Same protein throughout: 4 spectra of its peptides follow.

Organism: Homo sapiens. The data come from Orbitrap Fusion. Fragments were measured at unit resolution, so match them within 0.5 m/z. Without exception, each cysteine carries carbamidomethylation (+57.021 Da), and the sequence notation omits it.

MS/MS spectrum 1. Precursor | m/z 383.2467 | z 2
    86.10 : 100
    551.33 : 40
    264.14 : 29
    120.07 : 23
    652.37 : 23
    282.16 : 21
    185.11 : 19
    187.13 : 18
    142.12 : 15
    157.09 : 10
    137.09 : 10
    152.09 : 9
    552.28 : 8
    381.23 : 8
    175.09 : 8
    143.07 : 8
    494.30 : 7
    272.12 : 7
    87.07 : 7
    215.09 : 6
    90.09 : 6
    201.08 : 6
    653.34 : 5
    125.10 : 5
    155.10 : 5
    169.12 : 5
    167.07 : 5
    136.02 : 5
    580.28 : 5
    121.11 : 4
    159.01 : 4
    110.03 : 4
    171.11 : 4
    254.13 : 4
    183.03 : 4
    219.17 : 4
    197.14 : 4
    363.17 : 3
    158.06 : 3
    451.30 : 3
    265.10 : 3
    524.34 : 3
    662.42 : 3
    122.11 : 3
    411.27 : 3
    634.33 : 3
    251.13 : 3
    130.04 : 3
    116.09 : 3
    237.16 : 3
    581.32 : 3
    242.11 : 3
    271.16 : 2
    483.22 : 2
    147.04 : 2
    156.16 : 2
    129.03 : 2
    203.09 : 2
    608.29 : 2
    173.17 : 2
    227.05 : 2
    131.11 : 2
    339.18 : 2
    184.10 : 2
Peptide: LTGLVPR(+10)
Confidence: 99%
Other contenders: none found
Annotated peaks:
mz,ion
551.33,y5
264.14,y2-H2O
652.37,y6
282.16,y2
185.11,y1
187.13,a2
552.28,y5 isotope
381.23,y3
494.30,y4
272.12,b3
215.09,b2
653.34,y6 isotope
167.07,y1-H2O
254.13,b3-H2O
197.14,b2-H2O
363.17,y3-H2O
634.33,y6-H2O

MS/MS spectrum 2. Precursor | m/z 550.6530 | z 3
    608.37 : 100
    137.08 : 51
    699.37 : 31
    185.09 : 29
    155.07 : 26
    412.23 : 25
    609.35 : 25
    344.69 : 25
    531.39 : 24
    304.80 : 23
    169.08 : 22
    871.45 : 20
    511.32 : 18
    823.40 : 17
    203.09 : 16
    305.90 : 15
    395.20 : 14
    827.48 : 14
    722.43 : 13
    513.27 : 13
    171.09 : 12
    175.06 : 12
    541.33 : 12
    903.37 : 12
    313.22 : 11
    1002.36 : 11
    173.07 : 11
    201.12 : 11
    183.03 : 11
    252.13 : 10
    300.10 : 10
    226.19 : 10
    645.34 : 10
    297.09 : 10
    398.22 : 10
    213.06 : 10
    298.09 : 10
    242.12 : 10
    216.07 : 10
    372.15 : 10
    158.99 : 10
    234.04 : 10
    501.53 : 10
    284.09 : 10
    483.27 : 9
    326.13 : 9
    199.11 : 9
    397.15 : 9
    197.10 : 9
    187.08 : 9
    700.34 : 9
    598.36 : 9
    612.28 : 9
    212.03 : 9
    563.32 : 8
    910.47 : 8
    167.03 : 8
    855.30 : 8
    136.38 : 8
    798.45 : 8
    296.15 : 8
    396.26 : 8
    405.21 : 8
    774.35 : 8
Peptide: K(+8)PPLSPAQTNPVVQR(+10)
Confidence: 99%
Other contenders: none found
Annotated peaks:
mz,ion
608.37,y5
699.37,b7
185.09,y1
412.23,y3
609.35,y5 isotope
531.39,b5
304.80,y5++
511.32,y4
823.40,y7
395.20,y3-NH3
827.48,b8
722.43,y6
313.22,y2
700.34,b7 isotope
910.47,b9-H2O
296.15,y2-NH3
405.21,b8-H2O++

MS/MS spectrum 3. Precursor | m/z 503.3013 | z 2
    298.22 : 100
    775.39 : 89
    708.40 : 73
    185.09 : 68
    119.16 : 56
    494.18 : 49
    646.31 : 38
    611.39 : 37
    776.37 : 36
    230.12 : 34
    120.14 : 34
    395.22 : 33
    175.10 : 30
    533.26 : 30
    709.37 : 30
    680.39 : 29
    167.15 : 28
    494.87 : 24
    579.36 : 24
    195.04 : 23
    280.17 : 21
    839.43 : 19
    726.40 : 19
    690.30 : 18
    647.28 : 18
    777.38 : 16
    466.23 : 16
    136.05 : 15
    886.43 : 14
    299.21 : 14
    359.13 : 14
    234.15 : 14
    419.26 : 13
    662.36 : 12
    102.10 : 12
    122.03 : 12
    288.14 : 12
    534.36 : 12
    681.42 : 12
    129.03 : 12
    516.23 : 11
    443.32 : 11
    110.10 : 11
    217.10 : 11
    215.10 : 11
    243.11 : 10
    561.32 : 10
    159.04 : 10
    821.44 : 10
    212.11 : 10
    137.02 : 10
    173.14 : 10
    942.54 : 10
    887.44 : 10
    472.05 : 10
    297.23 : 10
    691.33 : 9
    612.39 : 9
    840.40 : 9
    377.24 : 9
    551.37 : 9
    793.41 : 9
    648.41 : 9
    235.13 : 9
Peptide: R(+10)LDALELR(+10)
Confidence: 99%
Other contenders: none found
Annotated peaks:
mz,ion
298.22,y2
708.40,b6
185.09,y1
494.18,parent-H2O++
611.39,y5
395.22,b3
680.39,a6
167.15,y1-H2O
579.36,b5
280.17,b2
839.43,y7
726.40,y6
690.30,b6-H2O
466.23,b4
561.32,b5-H2O
821.44,b7
612.39,y5 isotope
840.40,y7 isotope
377.24,b3-H2O
551.37,a5

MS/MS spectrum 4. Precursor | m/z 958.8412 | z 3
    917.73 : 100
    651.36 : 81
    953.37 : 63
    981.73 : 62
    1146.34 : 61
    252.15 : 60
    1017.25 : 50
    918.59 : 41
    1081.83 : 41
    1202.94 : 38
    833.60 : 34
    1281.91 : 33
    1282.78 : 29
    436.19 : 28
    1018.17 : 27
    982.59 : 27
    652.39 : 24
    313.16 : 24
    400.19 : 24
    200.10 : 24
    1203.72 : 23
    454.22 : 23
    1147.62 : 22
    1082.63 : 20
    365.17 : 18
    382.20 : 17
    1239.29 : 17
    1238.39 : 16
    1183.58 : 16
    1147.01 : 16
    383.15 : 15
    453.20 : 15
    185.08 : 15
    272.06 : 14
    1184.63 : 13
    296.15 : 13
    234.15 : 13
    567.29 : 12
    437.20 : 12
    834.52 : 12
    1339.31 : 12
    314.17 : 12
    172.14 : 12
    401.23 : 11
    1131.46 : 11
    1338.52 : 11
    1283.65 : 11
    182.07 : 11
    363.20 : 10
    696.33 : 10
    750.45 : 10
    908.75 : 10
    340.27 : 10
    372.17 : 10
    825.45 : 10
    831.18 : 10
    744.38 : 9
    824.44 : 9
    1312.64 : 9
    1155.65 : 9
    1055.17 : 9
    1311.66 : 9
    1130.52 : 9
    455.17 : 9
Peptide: QALSALEEAGAPAPGR(+10)PSPATAAVPSSQPK(+8)
Confidence: 99%
Other contenders: none found
Annotated peaks:
mz,ion
917.73,y19++
651.36,y6
981.73,y21++
1146.34,y24++
252.15,y2
1017.25,y22++
1081.83,y23++
1202.94,y25++
833.60,y17++
1281.91,y27++
652.39,y6 isotope
313.16,b3
400.19,b4
200.10,b2
454.22,b5-NH3
382.20,b4-H2O
1239.29,b27-H2O++
1238.39,y26++
453.20,b5-H2O
296.15,b3-NH3
234.15,y2-H2O or y4++
567.29,b6-NH3
172.14,a2
1338.52,y28++
182.07,b2-H2O
363.20,y3-NH3
696.33,b7-NH3
750.45,y7
372.17,a4
824.44,b8-H2O or y17-H2O++
1312.64,b28++
455.17,b5-NH3 isotope

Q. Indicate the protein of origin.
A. MICAL-like protein 2 (MICALL2, Q8IY33).

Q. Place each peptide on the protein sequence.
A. KPPLSPAQTNPVVQR (149-163), LTGLVPR (252-258), QALSALEEAGAPAPGRPSPATAAVPSSQPK (458-487), RLDALELR (750-757).

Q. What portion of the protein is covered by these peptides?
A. They account for 60 of the protein's 904 residues (7%).